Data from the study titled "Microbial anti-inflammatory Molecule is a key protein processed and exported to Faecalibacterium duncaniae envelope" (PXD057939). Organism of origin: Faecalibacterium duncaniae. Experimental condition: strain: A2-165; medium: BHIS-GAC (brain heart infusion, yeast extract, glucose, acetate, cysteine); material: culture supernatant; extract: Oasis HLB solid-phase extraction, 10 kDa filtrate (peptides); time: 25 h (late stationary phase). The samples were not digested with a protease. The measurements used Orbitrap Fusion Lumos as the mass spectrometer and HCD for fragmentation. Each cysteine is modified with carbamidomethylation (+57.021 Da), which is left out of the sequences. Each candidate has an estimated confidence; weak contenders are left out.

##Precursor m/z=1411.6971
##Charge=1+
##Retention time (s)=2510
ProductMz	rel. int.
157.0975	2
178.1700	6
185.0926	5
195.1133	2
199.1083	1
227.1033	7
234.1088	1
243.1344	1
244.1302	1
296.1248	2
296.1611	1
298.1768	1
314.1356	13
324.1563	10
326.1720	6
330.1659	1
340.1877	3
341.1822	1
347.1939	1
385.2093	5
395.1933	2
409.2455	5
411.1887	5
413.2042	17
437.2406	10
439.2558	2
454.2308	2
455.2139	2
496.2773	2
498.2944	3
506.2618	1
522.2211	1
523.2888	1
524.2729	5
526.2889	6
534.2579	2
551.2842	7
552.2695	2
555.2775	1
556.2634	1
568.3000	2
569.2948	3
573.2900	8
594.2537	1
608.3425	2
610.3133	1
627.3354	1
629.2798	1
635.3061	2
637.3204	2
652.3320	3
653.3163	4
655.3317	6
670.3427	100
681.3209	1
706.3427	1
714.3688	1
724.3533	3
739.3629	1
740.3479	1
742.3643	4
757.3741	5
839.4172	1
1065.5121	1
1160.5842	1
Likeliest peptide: SPEVIESPPEINT
Estimated probability: 0.99
Chemical formula: C61H98N14O24
Calculated monoisotopic mass: 1410.6878 Da
Mass error: +1.4 ppm
Matched intensity: 83%
Bond coverage: 9 of 12
Source protein: Kappa-casein (CSN3, P02668)
Residues: 170-182
Organism: Bos taurus
Observed mass: 1410.690 Da
Residues the ladder does not order: S1-P2, P9-E10, N12-T13
Identified fragments:
- y2, 234.1088
- y3, 347.1939
- y5, 573.2900
- y6, 670.3427
- y7, 757.3741
- b2, 185.0926
- b3, 314.1356
- b4, 413.2042
- b5, 526.2889
- b6, 655.3317
- b7, 742.3643
- b8, 839.4172
- b10, 1065.5121
- y6-18, 652.3320
- y6-17, 653.3163
- y7-18, 739.3629
- y7-17, 740.3479
- b6-18, 637.3204
- b7-18, 724.3533
- b11-18, 1160.5842
- a2, 157.0975
- a4, 385.2093
- a5, 498.2944
- a6, 627.3354
- a7, 714.3688
- internal PP, 195.1133
- internal PE-28, 199.1083
- internal PE, 227.1033
- internal IE, 243.1344
- internal PPE, 324.1563
- internal PEV, 326.1720
- internal IES, 330.1659
- internal PEI, 340.1877
- internal ESPP, 411.1887
- internal PPEI, 437.2406
- internal PEVI, 439.2558
- internal PEIN, 454.2308
- internal PPEIN, 551.2842
- internal PEVIE, 568.3000